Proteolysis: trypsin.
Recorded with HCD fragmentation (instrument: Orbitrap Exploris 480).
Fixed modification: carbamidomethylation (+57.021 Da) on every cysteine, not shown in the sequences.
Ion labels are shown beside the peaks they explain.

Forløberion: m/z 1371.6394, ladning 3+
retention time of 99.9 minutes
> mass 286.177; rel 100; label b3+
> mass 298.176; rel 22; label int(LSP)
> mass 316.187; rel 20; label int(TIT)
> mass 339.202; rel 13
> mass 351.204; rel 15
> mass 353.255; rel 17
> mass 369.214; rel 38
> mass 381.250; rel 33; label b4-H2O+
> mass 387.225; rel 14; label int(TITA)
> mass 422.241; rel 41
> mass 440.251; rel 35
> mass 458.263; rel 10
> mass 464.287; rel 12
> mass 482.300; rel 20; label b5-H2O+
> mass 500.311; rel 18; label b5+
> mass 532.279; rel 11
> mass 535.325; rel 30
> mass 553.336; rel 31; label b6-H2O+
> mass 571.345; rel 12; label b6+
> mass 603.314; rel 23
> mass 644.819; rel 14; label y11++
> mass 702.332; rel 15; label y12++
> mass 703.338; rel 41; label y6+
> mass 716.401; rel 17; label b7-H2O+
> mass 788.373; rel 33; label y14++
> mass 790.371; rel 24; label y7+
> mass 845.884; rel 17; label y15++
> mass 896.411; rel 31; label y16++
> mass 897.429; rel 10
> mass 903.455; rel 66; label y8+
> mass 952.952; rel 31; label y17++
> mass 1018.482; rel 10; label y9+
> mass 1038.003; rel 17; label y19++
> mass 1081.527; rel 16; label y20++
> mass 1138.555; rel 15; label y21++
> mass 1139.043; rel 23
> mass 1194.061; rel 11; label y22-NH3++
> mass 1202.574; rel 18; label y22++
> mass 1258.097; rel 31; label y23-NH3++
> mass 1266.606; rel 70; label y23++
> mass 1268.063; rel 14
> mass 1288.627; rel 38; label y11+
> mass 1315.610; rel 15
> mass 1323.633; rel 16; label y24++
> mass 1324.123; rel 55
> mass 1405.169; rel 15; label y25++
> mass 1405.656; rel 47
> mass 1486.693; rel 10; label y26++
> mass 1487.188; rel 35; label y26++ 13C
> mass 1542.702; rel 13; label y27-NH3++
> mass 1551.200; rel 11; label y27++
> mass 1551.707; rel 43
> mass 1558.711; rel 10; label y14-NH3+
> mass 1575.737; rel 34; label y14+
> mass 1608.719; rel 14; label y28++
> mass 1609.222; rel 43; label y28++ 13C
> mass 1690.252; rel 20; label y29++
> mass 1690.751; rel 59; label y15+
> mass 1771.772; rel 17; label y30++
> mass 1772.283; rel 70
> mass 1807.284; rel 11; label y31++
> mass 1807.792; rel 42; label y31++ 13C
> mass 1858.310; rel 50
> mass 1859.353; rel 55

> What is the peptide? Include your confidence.
1. ALTITAYYDEYYNQQNSGILTDATDRNDLSPNSETR	99%

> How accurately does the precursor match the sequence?
Error in ppm: +2.0 (calculated m/z 1371.6367).